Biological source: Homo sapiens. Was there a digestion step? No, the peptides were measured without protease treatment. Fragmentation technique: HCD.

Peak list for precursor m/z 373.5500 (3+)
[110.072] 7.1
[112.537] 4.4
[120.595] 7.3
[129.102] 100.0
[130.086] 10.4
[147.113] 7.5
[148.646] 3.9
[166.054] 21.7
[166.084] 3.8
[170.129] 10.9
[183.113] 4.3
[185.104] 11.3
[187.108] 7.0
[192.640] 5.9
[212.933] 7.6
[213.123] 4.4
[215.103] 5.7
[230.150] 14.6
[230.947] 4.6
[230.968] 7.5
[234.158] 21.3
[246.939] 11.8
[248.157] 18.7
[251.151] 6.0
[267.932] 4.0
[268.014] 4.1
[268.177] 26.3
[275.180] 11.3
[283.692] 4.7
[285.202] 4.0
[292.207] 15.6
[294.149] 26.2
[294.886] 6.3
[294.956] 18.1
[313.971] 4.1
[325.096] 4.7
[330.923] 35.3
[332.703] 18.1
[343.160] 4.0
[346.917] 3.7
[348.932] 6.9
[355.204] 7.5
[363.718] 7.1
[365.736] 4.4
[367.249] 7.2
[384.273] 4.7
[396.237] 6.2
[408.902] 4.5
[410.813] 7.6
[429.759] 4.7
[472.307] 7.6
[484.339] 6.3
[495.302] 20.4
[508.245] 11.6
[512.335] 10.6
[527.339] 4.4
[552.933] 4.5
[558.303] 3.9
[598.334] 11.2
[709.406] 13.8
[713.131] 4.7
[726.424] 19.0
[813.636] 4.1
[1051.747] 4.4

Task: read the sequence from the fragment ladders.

The precursor's neutral mass is 1117.628 Da, given m/z 373.5500 and charge 3+.

y ladder, read from the C-terminal end, beginning with water plus a proton (19.018):
y1 166.054: +147.036 = M(+15.99)
y2 294.149: +128.095 = K
y4 508.245: +214.096 = a gap that could be D + V
Last y ion to MH+: 610.39 = an unread stretch

b ions read from the N-terminal end; the starting point is a proton (1.007):
b2 285.202: +284.195 = a gap that could be K + R
b3 384.273: +99.071 = V
b4 512.335: +128.062 = Q
b6 726.424: +214.089 = a gap that could be D + V
From the end of the b ladder to the whole peptide (MH+, less water): 374.20 = an unread stretch

Across the two ladders, b 512.335 to the complement of y 508.245: 99.06 = V
Across the two ladders, b 726.424 to the complement of y 508.245: 115.03 = D
Across the two ladders, b 726.424 to the complement of y 294.149: 99.07 = V

Together the steps give {284.195}VQVDVKM(ox), with each open stretch written as its mass.

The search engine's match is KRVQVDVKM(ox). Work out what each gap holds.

Gap 284.195 -> KR (284.196)
Its calculated mass is 1117.628 Da, and the precursor gives 1117.628.

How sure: 99%
Peak assignments: 166.05: y1, 192.64: b3²⁺, 230.15: y2-CH4SO, 248.16: b4-NH3²⁺, 268.18: b2-NH3, 285.20: b2, 294.15: y2, 343.16: int(QVD), 355.20: b6-NH3²⁺, 363.72: b6²⁺, 367.25: b3-NH3, 384.27: b3, 484.34: a4, 495.30: b4-NH3, 508.25: y4, 512.34: b4, 709.41: b6-NH3, 726.42: b6